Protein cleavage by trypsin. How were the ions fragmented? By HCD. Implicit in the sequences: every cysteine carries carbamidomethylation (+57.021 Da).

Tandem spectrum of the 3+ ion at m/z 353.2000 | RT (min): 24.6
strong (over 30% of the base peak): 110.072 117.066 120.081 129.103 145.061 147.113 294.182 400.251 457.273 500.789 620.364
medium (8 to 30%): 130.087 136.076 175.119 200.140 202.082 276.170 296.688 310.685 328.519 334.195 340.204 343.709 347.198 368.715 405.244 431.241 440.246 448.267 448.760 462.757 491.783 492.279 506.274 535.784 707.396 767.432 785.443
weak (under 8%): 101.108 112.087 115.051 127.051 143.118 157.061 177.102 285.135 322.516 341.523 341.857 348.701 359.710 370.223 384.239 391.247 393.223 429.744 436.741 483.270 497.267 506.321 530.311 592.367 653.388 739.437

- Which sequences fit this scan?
  GSNLRVHFK (confidence 90%)

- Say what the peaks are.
  K immonium	101.108
H immonium	110.072
R-NH3 immonium	112.087
a2	117.066
F immonium	120.081
b2-H2O	127.051
y1-H2O	129.103
y1-NH3	130.087
b2	145.061
y1	147.113
int(SN)	202.082
y2-H2O	276.170
int(HF)	285.135
y2	294.182
y8+++	334.195
y5++	343.709
parent-H2O+++	347.198
int(NLR)	384.239
y6++	400.251
y3	431.241
y7-NH3++	448.760
y7++	457.273
y8-H2O++	491.783
y8-NH3++	492.279
y8++	500.789
int(LRVH)	506.321
y4	530.311